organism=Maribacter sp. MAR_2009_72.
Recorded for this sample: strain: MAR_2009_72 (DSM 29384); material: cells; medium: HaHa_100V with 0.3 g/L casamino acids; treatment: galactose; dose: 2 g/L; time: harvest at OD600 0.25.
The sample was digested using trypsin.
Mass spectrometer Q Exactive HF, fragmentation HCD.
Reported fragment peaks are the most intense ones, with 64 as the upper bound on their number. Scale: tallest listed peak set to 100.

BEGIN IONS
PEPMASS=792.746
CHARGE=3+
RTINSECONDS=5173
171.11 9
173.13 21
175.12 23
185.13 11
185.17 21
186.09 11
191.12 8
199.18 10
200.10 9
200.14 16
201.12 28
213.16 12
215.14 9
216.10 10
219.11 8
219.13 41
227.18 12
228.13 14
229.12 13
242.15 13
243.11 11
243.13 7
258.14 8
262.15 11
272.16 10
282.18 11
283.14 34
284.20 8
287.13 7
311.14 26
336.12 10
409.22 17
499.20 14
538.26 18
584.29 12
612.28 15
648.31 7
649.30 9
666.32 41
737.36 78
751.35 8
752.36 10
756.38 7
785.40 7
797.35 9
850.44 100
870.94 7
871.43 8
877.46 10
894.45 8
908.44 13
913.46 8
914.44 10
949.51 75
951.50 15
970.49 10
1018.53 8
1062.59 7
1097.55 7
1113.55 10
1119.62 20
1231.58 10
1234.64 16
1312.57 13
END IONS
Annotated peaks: y2 +SL = 219.13 | b2 +LS = 201.12 | b16++ = 870.94 | b18++ +QA = 970.49 | y3-H2O = 272.16 | b3-H2O = 282.18 | a2 = 173.13
Top candidate: LSVGLEDIEDLKADLEQAFASL 60% or anything else 40%
Observed mass: 2375.216 Da